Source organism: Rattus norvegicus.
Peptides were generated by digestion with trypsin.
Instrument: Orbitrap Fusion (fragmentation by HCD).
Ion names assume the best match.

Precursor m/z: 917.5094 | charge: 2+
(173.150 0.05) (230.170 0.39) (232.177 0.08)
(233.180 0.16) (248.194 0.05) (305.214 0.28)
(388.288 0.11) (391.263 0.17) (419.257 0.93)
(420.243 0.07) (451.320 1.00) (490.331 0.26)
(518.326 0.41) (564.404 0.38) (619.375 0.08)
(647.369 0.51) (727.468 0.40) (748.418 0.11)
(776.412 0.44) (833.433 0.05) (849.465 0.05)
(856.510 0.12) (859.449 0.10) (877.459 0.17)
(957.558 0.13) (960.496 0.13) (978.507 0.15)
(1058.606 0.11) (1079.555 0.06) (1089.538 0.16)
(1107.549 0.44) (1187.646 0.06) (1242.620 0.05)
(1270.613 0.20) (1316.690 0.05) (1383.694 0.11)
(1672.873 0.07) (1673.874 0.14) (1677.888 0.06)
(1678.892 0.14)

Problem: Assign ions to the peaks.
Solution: whole tag 305.214 | a(1) 391.263 | b(1) 419.257 | y(1) 451.320 | a(2) 490.331 | b(2) 518.326 | y(2) 564.404 | a(3) 619.375 | b(3) 647.369 | y(3) 727.468 | a(4) 748.418 | b(4) 776.412 | a(5) 849.465 | y(4) 856.510 | b(5)-H2O 859.449 | b(5) 877.459 | y(5) 957.558 | b(6)-H2O 960.496 | b(6) 978.507 | y(6) 1058.606 | a(7) 1079.555 | b(7)-H2O 1089.538 | b(7) 1107.549 | y(7) 1187.646 | a(8) 1242.620 | b(8) 1270.613 | y(8) 1316.690 | b(9) 1383.694

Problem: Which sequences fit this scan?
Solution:
1. [+304.2071]-NVEETTEYLK[+304.2071] | 0.99